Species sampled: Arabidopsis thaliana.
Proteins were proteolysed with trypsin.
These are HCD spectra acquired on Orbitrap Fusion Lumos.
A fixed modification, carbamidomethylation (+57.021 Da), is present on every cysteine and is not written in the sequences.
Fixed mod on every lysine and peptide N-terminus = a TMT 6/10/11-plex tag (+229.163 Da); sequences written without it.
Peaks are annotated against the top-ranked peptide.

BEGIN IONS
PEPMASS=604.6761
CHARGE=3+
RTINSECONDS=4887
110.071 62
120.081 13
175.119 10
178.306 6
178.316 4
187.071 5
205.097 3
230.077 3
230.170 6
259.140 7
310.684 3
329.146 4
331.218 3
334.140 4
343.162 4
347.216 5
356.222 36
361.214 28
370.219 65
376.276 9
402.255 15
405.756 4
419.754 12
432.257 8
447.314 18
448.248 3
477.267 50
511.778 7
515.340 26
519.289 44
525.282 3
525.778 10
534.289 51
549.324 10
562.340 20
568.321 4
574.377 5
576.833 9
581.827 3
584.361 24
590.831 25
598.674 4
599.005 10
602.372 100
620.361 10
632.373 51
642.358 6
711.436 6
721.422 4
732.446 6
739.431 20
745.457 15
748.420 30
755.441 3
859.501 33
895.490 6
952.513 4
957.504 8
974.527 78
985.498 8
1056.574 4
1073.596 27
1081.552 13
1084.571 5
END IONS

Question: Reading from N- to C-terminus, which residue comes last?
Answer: R = arginine.

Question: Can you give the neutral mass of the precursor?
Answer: Taking the proton mass 1.00728 off the m/z and then multiplying by 3 gives 1811.006 Da.

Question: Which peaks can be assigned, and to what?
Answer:
mz,ion
175.119,y1
432.257,y4
519.289,y5
632.373,y6
745.457,y7
859.501,y8
974.527,y9
1073.596,y10
331.218,b1
402.255,b2
515.340,b3
602.372,b4
739.431,b5
370.219,b5++
419.754,b6++
477.267,b7++
534.289,b8++
590.831,b9++
259.140,y2-NH3
957.504,y9-NH3
1056.574,y10-NH3
584.361,b4-H2O
721.422,b5-H2O
361.214,b5-H2O++
525.282,b8-H2O++
525.778,b8-NH3++
581.827,b9-H2O++
574.377,a4
711.436,a5
598.674,precursor-H2O+++
599.005,precursor-NH3+++
230.077,int. DN
329.146,int. VDN
343.162,int. DNL
110.071,immonium H
230.170,intact tag

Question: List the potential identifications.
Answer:
* TALSHVDNLISGVTR 0.99

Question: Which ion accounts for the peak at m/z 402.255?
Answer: The m/z 402.255 peak is b2, meaning the first 2 residues (TA), charge 1+.

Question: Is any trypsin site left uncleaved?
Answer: No missed cleavages.

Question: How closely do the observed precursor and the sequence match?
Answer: theoretical_mz=604.6774; error=-2.2 ppm.

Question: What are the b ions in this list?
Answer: b1, b2, b3, b4, b5, b6, b7, b8 and b9.